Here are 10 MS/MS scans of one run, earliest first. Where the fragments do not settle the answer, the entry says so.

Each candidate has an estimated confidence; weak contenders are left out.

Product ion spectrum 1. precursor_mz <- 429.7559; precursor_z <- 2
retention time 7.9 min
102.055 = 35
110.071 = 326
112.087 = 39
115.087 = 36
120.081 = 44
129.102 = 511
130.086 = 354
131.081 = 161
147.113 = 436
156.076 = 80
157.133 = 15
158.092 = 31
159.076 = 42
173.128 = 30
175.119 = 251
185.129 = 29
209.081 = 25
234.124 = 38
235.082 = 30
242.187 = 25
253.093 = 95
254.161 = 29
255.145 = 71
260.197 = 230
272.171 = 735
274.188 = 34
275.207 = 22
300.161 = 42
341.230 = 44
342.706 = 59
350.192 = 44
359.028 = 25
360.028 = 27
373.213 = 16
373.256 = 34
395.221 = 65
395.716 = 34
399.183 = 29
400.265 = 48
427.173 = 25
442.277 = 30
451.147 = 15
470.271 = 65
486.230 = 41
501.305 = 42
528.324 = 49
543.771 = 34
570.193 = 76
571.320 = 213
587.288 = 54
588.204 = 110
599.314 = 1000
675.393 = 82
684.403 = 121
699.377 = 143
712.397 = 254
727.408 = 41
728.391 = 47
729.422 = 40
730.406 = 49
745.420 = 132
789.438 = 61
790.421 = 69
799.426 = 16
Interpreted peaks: y1 147.113, y2 260.197, y6 745.420, y6++ 373.213, b2 185.129, b3 341.230, b4 470.271, b5 599.314, b5++ 300.161, b6 712.397, y1-H2O 129.102, y1-NH3 130.086, y2-H2O 242.187, y6-H2O 727.408, y6-NH3 728.391, a2 157.133, a4 442.277, a5 571.320, a6 684.403, internal AREE 486.230, imm(E) 102.055, imm(R-NH3) 112.087
Ranking: {"IAREEIK": "high"}

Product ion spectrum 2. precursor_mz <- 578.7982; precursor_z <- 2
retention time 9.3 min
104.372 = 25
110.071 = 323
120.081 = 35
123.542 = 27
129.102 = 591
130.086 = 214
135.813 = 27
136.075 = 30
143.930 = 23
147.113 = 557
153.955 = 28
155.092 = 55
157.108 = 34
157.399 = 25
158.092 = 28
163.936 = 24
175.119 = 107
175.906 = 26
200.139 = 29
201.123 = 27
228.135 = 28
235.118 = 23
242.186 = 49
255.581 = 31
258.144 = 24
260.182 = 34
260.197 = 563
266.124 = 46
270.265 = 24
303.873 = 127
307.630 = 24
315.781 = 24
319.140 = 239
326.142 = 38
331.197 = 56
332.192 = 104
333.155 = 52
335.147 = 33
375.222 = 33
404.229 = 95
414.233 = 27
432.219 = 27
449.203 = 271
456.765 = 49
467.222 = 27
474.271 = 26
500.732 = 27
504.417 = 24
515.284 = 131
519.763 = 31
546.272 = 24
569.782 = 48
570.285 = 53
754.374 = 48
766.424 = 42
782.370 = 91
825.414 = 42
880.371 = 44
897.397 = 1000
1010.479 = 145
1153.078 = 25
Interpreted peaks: y1 147.113, y2 260.197, y3 375.222, y7++ 432.219, b5++ 335.147, b6 782.370, b7 897.397, b7++ 449.203, b8 1010.479, y1-H2O 129.102, y1-NH3 130.086, y2-H2O 242.186, b5-H2O++ 326.142, b7-NH3 880.371, a6 754.374, prec-NH3++ 570.285, internal SI 201.123, internal HQ 266.124, imm(H) 110.071
Ranking: {"RHQC(cam)SIDLK": "moderate"}

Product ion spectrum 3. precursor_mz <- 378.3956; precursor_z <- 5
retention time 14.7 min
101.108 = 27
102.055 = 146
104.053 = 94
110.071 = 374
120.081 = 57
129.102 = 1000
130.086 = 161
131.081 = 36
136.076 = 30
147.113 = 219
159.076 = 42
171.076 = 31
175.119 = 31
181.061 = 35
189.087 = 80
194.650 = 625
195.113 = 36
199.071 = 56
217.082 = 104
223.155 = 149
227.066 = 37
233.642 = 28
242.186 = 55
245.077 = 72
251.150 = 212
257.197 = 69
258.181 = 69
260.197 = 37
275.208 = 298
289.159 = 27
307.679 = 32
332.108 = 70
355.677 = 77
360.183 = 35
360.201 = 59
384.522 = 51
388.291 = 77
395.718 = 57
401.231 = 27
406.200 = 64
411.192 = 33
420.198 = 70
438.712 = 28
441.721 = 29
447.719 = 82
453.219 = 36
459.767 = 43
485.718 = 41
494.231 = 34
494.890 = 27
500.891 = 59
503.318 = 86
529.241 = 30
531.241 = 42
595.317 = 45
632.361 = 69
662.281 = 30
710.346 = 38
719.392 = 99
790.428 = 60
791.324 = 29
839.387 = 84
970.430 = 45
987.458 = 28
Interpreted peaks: no ion series assigned
Ranking: unknown

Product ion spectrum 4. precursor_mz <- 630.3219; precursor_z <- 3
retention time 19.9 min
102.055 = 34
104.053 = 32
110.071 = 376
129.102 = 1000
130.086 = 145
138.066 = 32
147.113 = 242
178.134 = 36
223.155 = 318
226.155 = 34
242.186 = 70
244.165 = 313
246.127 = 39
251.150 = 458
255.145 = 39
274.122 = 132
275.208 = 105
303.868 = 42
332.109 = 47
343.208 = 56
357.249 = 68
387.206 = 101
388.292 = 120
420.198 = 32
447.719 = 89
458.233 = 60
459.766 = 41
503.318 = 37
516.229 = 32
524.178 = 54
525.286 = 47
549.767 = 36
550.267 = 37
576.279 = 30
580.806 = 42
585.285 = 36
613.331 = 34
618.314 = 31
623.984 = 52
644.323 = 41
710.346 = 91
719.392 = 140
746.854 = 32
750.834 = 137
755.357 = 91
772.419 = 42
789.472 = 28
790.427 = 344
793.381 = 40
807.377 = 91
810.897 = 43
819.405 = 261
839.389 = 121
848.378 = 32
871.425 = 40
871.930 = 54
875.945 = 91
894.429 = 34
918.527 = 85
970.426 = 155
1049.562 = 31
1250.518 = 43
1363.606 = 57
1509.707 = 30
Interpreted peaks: no ion series assigned
Ranking: not identified

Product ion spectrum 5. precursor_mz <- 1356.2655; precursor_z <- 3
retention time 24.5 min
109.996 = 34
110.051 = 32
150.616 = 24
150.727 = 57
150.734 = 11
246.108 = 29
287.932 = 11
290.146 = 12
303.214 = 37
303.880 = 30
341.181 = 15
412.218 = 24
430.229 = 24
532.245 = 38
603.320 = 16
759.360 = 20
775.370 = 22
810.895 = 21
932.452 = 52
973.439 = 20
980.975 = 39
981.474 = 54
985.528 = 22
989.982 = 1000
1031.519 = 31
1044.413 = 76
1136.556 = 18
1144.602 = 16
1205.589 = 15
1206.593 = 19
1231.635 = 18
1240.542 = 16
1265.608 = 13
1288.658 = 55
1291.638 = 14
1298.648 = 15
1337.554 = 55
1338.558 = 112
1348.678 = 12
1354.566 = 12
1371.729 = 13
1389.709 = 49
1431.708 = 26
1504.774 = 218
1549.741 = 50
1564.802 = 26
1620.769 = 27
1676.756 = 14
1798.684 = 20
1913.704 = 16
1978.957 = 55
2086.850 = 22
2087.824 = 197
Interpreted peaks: no ion series assigned
Ranking: unidentified

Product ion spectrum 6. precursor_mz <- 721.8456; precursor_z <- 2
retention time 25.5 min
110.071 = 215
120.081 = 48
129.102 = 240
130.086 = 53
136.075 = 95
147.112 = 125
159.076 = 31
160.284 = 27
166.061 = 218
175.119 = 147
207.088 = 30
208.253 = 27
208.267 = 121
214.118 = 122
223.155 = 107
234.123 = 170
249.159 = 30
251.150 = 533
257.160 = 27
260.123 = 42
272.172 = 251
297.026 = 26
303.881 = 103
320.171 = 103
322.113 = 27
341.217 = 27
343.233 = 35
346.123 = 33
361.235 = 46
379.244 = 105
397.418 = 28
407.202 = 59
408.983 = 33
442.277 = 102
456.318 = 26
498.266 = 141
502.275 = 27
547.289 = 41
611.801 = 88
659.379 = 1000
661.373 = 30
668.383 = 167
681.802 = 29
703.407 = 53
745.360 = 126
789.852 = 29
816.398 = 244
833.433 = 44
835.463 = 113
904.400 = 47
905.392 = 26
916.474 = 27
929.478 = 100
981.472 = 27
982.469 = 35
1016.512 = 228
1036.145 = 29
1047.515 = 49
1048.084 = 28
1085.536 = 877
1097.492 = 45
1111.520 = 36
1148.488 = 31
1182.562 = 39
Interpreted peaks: no ion series assigned
Ranking: unidentified

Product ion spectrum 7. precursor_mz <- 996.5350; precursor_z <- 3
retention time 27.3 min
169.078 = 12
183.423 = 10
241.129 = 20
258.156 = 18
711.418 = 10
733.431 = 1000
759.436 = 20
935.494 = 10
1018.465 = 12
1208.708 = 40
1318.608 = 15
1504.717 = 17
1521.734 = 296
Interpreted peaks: no ion series assigned
Ranking: no peptide assigned

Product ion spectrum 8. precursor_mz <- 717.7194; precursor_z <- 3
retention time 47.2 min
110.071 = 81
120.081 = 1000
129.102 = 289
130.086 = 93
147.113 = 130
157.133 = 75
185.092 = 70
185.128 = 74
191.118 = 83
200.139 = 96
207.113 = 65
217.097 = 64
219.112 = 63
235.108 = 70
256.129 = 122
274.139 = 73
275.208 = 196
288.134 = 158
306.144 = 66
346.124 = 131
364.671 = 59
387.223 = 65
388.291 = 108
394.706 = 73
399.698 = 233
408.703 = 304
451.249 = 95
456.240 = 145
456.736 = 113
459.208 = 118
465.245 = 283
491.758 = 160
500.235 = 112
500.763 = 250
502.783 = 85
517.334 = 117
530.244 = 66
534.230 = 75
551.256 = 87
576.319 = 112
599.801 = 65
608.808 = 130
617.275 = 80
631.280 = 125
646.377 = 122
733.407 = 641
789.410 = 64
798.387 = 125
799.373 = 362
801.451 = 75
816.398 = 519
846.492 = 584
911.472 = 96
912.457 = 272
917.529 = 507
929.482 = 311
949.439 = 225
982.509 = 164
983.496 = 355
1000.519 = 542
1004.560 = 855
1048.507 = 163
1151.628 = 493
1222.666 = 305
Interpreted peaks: y1 147.113, y2 275.208, y3 388.291, y4 517.334, y5 646.377, y6 733.407, y7 846.492, y8 917.529, y9 1004.560, y9++ 502.783, y10 1151.628, y10++ 576.319, y11 1222.666, b5 551.256, b8 816.398, b8++ 408.703, b9 929.482, b9++ 465.245, b10 1000.519, b10++ 500.763, y1-H2O 129.102, y1-NH3 130.086, b5-NH3 534.230, b6-NH3 631.280, b7-NH3++ 364.671, b8-H2O 798.387, b8-NH3 799.373, b8-H2O++ 399.698, b9-H2O 911.472, b9-NH3 912.457, b9-H2O++ 456.240, b9-NH3++ 456.736, b10-H2O 982.509, b10-NH3 983.496, b10-H2O++ 491.758, b12-H2O++ 608.808, a2 200.139, internal AL-CO 157.133, internal AL 185.128, internal AF-CO 191.118, internal FS-CO 207.113, internal FS-H2O 217.097, internal AF 219.112, internal FS 235.108, internal AFS-H2O 288.134, internal AFS 306.144, internal SEE 346.124, internal LSEE 459.208, imm(H) 110.071, imm(F) 120.081
Ranking: {"QVEHGPPALAFSALSEEIKK": "very high"}

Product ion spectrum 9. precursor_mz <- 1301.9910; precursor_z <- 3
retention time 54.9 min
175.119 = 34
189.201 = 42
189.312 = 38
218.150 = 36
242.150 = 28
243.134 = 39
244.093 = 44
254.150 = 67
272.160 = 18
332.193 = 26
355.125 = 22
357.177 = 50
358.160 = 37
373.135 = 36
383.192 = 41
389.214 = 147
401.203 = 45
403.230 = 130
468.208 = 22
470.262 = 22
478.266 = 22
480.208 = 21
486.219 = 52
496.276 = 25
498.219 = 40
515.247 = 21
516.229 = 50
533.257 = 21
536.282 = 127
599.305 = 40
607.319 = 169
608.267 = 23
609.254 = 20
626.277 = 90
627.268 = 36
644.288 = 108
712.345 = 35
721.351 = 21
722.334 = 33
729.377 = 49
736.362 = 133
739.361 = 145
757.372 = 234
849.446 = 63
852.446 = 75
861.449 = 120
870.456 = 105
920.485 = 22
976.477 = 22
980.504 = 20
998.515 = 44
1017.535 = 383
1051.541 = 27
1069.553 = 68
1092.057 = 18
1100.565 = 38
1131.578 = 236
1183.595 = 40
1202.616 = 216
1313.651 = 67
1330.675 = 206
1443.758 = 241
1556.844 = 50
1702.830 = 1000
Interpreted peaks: no ion series assigned
Ranking: unknown

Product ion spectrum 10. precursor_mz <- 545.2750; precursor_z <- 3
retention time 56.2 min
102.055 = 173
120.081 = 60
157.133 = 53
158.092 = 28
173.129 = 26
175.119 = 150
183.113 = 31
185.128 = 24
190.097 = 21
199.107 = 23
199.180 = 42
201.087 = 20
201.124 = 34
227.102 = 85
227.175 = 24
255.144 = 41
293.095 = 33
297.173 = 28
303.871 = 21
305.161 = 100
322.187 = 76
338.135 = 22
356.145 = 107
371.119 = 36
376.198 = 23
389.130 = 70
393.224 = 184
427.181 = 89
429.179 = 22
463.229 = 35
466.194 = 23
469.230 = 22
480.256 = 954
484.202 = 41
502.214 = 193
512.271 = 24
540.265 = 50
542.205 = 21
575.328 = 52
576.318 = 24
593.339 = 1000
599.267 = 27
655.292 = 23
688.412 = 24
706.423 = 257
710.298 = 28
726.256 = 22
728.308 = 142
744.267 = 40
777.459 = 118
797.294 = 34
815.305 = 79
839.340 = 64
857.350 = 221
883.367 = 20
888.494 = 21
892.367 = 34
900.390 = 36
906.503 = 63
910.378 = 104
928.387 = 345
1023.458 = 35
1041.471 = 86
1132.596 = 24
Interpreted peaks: y1 175.119, y3 393.224, y4 480.256, y5 593.339, y5++ 297.173, b8 1041.471, y1-NH3 158.092, y3-NH3 376.198, y4-NH3 463.229, y5-H2O 575.328, y5-NH3 576.318, b8-H2O 1023.458, internal IS-CO 173.129, internal IS-H2O 183.113, internal IS 201.124, imm(E) 102.055, imm(F) 120.081
Ranking: {"TEHFIHEFISFAR": "low"}

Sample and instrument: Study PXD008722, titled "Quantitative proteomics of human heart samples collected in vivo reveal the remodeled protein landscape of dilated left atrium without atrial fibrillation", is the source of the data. The sample derives from Homo sapiens. Deep label-free proteomics of cardiac biopsies taken during mitral valve surgery from patients with mitral valve regurgitation and dilated left atrium but no atrial fibrillation, comparing right atrium, left atrium and left ventricle. These runs cover only right atrial biopsies from three individuals, each pre-fractionated into 12 high-pH fractions. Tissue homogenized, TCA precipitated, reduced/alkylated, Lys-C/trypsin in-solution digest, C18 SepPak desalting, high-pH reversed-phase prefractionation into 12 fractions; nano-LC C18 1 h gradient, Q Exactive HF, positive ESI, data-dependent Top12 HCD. Experimental condition: material: right atrium biopsy; clinical group: mitral valve regurgitation; fraction: 10. Proteins were cut into peptides with trypsin. Fragmentation was carried out by HCD.